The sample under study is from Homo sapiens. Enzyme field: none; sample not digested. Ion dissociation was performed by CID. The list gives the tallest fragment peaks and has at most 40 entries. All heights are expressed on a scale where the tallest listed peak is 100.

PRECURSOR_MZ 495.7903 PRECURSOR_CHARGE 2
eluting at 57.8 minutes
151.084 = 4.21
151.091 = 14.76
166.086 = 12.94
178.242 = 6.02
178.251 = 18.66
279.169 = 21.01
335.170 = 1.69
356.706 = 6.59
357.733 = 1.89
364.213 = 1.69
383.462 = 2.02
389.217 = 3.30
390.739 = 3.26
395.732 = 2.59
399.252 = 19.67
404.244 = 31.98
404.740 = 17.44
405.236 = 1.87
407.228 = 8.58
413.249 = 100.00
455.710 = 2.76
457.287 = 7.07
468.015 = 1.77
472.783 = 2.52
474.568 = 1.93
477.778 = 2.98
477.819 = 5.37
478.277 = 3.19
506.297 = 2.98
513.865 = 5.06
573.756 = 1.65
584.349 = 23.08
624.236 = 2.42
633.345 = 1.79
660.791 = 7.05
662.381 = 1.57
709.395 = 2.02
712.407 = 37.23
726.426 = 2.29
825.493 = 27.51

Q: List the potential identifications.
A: ATRGVVQLF
Confidence: firm
Not ruled out: -

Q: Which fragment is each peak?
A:
b8 2+	413.249
b7	712.407
b8-H2O 2+	404.244
b8	825.493
b6	584.349
y2	279.169
b8-NH3 2+	404.740
y1	166.086
y3	407.228
b7 2+	356.706
y3-H2O	389.217
y4	506.297
y6	662.381

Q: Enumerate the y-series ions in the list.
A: y1, y2, y3, y4 and y6.

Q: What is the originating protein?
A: RRP15-like protein (RRP15, Q9Y3B9), residues 166 to 174.